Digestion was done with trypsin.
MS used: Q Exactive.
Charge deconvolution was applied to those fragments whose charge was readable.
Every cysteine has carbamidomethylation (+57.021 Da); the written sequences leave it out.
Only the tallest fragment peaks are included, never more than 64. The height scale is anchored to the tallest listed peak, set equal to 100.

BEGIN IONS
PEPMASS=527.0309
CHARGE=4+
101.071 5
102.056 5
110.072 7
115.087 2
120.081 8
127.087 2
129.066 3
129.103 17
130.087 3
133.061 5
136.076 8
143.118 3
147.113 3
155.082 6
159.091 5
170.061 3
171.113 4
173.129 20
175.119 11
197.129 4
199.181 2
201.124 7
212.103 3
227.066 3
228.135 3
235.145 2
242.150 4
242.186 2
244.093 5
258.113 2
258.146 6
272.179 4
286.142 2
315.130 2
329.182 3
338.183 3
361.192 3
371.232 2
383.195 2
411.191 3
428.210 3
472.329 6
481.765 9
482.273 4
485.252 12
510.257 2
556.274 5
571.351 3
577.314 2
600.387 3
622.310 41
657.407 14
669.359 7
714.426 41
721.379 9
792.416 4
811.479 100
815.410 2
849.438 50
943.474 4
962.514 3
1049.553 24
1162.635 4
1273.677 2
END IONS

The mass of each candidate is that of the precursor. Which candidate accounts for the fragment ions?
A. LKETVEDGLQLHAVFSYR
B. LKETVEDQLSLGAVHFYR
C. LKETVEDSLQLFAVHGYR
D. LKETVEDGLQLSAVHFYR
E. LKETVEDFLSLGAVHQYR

LKETVEDQLSLGAVHFYR, choice B. Matching b and y ions: 6 for A, 17 for B, 9 for C, 11 for D and 6 for E.

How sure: confident
Peak identities: {"Q immonium": 101.071, "E immonium": 102.056, "H immonium": 110.072, "F immonium": 120.081, "Y immonium": 136.076, "y1": 175.119, "int GAV": 228.135, "int LGA": 242.150, "b2": 242.186, "int SLG": 258.146, "int QLS": 329.182, "y2": 338.183, "y5²⁺": 361.192, "b3": 371.232, "y8²⁺": 481.765, "y3": 485.252, "b5": 571.351, "y4": 622.310, "y5": 721.379, "y6": 792.416, "b7": 815.410, "y7": 849.438, "b8": 943.474, "y8": 962.514, "y9": 1049.553, "y10": 1162.635, "y11-NH3": 1273.677}